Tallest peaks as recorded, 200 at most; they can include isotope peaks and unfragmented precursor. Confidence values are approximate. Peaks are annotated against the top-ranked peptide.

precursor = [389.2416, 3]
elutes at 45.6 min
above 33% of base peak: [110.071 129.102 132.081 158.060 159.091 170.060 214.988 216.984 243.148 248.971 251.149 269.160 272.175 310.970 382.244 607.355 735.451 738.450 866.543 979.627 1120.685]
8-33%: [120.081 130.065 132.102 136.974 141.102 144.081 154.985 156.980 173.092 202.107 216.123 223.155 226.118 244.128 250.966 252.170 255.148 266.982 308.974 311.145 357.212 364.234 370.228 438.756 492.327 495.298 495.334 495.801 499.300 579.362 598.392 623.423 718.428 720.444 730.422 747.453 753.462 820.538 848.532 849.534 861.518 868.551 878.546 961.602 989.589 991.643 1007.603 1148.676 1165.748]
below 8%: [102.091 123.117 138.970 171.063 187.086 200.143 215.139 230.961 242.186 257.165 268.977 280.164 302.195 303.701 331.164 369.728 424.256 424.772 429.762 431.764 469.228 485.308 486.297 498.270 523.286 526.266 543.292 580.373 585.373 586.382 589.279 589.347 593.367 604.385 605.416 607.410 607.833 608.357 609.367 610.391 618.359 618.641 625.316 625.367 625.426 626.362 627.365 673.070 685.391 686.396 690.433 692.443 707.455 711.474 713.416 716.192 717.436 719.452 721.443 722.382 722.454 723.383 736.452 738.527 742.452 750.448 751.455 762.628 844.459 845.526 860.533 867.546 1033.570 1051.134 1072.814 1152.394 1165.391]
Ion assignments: y1 = 132.102 | y2 = 269.160 | y3 = 382.244 | y5 = 623.423 | y6 = 738.450 | y6^2+ = 369.728 | y7 = 866.543 | y8 = 979.627 | b4 = 543.292 | y2-H2O = 251.149 | y3-H2O = 364.234 | y5-NH3^2+ = 303.701 | y6-H2O = 720.444 | y7-H2O = 848.532 | y7-H2O^2+ = 424.772 | b4-NH3 = 526.266 | a2 = 272.175 | int IKD = 357.212 | int IKDK = 485.308 | int KLLH = 492.327 | immonium H = 110.071 | immonium W = 159.091 | y6-H2O 13C = 721.443 | y7 13C = 867.546
Possible sequences:
- WIKDKLLHI [almost certain]
Modifications: none
Chemical formula: C57H92N14O12
Monoisotopic mass: 1164.7019 Da
Error: +0.9 ppm
Bond coverage: 7 of 8
Precursor neutral mass: 1164.703 Da
Order not fixed by the main ion series: K5-L6

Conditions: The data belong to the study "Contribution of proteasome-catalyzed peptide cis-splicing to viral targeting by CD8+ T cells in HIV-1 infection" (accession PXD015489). The sample comes from Homo sapiens. The study asks whether proteasome-catalyzed peptide cis-splicing generates HLA class I-bound HIV-1 epitopes on infected cells. HLA-I peptides were immunoprecipitated from HIV-1-infected and uninfected human cell lines (C8166 T cells and CD4.221 single HLA allele transfectants) and sequenced de novo by LC-MS/MS to find spliced viral peptides. Conditions of this sample: strain: C8166; material: T cell line cells; treatment: uninfected; extract: HLA class I-bound peptides (W6/32 immunoprecipitation). The peptides were not produced by a protease digestion step. The mass spectrometer was Orbitrap Fusion Lumos.